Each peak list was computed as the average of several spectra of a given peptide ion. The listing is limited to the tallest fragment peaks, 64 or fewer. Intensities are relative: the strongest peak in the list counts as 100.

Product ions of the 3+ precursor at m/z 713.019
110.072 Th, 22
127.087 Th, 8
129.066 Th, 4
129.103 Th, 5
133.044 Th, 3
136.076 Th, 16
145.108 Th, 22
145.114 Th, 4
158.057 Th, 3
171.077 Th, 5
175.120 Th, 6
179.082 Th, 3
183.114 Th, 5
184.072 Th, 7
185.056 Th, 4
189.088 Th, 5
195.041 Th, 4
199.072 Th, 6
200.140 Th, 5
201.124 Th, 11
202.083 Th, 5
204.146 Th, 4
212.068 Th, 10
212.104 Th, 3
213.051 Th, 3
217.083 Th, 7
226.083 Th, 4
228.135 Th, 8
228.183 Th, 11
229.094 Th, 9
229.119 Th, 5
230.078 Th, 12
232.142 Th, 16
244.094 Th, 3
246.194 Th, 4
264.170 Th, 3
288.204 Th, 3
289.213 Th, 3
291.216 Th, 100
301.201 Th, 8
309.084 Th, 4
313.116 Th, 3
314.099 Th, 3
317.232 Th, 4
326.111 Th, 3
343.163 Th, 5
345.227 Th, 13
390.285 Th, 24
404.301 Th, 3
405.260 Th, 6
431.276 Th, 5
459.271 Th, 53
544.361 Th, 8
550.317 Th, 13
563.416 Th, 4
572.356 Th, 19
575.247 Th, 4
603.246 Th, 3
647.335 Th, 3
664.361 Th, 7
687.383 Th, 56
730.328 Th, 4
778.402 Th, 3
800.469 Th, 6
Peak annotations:
291.216: y1+
390.285: y2+
550.317: y3+
664.361: y4+
778.402: y5+
232.142: b1+
345.227: b2+
459.271: b3+
572.356: b4+
687.383: b5+
800.469: b6+
647.335: y4-NH3+
204.146: a1+
317.232: a2+
431.276: a3+
544.361: a4+
189.088: int DT-CO
199.072: int DT-H2O
200.140: int IN-CO
201.124: int ID-CO
202.083: int ND-CO
217.083: int DT
228.135: int IN
229.094: int NN
229.119: int ID
230.078: int ND
343.163: int NID
133.044: immonium C(cam)
145.108: intact tag
Call: [iTRAQ4plex]-SINIDINDTDNNNC[Carbamidomethyl]VK[iTRAQ4plex]
Confidence: 99%
Alternatives: none
PTMs: an iTRAQ 4-plex tag on the N-terminus, carbamidomethylation on C14 and an iTRAQ 4-plex tag on K16 | Formula: C81[13C]6H145N25[15N]2O33S | Theoretical neutral mass: 2136.0361 Da | Cleavages seen: 11 of 15 | Protein's organism: Plasmodium falciparum | Order not fixed by the main ion series: N7-N11

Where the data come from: The biological material was derived from Plasmodium falciparum. Fragment ions were generated by HCD.